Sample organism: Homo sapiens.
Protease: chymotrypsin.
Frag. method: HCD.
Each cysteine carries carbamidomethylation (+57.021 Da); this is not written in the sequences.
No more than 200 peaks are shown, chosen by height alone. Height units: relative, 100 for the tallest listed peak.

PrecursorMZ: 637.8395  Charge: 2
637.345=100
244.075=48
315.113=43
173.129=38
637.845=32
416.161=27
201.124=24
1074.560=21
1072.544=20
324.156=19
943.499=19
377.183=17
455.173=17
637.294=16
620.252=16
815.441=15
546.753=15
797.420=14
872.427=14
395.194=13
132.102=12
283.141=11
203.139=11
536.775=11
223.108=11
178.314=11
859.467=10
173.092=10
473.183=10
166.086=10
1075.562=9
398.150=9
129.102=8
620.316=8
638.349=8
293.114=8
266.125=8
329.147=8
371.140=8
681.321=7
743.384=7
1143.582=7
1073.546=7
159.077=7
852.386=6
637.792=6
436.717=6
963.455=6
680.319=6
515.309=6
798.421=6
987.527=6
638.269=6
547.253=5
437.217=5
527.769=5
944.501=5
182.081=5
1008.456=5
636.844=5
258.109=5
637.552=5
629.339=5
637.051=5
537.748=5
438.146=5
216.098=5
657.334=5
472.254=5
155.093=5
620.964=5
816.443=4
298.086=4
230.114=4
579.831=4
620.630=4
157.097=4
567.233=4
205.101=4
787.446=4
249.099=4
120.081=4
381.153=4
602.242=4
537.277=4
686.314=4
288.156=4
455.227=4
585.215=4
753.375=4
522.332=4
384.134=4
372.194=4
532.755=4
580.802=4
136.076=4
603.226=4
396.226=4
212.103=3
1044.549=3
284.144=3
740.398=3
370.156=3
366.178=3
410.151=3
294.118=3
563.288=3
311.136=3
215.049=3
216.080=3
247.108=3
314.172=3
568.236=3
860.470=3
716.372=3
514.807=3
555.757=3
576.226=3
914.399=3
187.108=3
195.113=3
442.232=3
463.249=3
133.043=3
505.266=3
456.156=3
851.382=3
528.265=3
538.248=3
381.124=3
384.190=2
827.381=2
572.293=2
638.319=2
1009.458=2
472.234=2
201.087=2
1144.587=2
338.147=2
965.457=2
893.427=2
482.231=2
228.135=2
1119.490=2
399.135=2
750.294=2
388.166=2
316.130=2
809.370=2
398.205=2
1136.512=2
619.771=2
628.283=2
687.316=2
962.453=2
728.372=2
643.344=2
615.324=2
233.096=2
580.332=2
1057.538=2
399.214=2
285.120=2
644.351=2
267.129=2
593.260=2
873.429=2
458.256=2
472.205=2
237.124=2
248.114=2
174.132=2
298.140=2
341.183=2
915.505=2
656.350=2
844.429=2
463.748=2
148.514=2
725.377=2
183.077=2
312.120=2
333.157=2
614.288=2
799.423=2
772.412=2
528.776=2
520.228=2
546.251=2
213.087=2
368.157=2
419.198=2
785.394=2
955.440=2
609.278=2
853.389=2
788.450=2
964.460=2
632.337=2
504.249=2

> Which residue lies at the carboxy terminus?
Leucine or isoleucine, symbol L/I.

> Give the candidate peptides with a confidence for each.
SLSQGRSVQEAL 99%

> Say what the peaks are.
  132.102 y1
  203.139 y2
  859.467 y8
  987.527 y9
  1074.560 y10
  201.124 b2
  288.156 b3
  629.339 b6
  716.372 b7
  815.441 b8
  943.499 b9
  472.254 b9²⁺
  1072.544 b10
  536.775 b10²⁺
  1143.582 b11
  572.293 b11²⁺
  314.172 y3-H2O
  442.232 y4-H2O
  1057.538 y10-NH3
  398.205 b4-H2O
  455.227 b5-H2O
  463.249 b9-H2O²⁺
  527.769 b10-H2O²⁺
  563.288 b11-H2O²⁺
  173.129 a2
  787.446 a8
  915.505 a9
  1044.549 a10
  637.845 prec²⁺
  311.136 int QEA-H2O
  329.147 int QEA
  174.132 a2 isotope
  463.748 b9-H2O²⁺ isotope
  537.277 b10²⁺ isotope
  638.349 prec²⁺ isotope
  788.450 a8 isotope
  816.443 b8 isotope
  860.470 y8 isotope
  944.501 b9 isotope
  1073.546 b10 isotope
  1075.562 y10 isotope
  1144.587 b11 isotope

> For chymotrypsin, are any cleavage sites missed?
No cut occurred after L2, so the count is 1.

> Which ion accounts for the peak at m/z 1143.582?
m/z 1143.582 = b11; the first 11 residues (SLSQGRSVQEA), charge 1+.

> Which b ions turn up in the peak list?
b2, b3, b6, b7, b8, b9, b10 and b11.

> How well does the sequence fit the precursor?
Error +1.4 ppm vs. calculated m/z 637.8386.